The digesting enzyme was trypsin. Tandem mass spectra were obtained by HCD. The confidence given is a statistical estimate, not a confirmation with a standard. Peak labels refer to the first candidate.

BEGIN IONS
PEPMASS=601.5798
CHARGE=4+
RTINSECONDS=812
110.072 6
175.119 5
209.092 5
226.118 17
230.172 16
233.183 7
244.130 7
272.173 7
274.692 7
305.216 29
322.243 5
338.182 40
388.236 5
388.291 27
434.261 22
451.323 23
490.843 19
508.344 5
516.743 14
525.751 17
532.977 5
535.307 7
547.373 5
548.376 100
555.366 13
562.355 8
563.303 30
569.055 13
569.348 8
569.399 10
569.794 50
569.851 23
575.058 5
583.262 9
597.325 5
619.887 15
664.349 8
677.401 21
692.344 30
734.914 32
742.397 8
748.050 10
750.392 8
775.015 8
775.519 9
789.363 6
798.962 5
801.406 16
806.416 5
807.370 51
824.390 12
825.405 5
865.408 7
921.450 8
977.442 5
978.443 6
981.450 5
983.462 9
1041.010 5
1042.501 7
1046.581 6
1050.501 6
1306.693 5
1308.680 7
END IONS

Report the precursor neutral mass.
By the relation M = (m/z − 1.00728) × 4, M is 2402.290 Da.

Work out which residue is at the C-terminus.
K, that is, lysine.

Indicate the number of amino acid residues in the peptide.
Its length is 12 residues.

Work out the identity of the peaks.
451.323  y1
548.376  y2
274.692  y2++
490.843  y3++
555.366  y4++
619.887  y5++
677.401  y6++
734.914  y7++
1050.501  b6
525.751  b6++
583.262  b7++
516.743  b6-H2O++
597.325  precursor-NH3++++
305.216  cleaved tag

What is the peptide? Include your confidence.
EEEDK(+304.21)DDEEK(+304.21)PK(+304.21)
Assignment confidence: 90%
Other candidates: none found

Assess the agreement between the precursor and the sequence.
Compared with the calculated m/z (601.5731), the error amounts to +11.1 ppm.

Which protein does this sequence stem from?
Heat shock protein HSP 90-beta (HSP90AB1, P08238), residues 238 to 249; the same sequence is also encoded elsewhere (other genes: 1).